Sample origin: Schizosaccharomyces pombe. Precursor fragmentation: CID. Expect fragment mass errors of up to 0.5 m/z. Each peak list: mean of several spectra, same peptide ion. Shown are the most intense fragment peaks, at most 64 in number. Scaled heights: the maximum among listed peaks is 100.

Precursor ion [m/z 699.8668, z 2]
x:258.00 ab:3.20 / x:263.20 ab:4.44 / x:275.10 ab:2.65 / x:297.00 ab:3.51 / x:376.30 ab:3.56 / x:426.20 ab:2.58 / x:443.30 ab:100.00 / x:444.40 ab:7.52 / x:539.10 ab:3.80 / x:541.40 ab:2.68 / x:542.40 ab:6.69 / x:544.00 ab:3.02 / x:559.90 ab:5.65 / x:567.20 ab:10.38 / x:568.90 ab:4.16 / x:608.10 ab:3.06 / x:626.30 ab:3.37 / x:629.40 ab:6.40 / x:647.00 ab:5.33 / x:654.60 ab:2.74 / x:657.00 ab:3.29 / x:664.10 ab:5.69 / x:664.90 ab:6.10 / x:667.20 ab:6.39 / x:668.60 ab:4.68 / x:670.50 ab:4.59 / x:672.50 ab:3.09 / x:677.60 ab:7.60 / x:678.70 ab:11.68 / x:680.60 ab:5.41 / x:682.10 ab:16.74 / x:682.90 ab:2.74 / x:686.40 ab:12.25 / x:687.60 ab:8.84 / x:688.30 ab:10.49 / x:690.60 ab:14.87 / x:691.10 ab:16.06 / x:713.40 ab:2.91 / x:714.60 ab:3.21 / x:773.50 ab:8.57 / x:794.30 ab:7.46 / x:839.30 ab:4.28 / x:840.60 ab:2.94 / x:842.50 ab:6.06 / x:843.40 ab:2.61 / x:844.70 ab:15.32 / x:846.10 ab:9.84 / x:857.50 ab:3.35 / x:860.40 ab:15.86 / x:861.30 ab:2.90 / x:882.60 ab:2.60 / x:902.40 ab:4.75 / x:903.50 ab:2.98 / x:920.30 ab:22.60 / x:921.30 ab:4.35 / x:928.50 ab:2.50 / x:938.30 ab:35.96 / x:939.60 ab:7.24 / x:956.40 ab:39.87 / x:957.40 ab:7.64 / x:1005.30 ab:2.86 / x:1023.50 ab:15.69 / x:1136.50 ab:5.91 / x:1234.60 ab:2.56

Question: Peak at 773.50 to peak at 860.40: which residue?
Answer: Between the peaks lies a gap of 86.90, matching serine (S), for which the residue mass is 87.03.

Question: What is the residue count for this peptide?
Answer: A total of 13 residues.

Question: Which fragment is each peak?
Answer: b2 (263.20), y2 (275.10), b3 (376.30), y4-NH3 (426.20), y4 (443.30), y4 13C (444.40), y5 (542.40), y11^2 (568.90), b5 (626.30), y6 (629.40), y7 (686.40), p-H2O^2 (691.10), b6 (713.40), y8 (773.50), y9-H2O (842.50), b8 (857.50), y9 (860.40), y9 13C (861.30), a9 (928.50), b9 (956.40), b9 13C (957.40), y10 (1023.50), b12-H2O (1234.60)

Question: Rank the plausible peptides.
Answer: VYIYSSGSVPAQK
Chance of being right: 0.99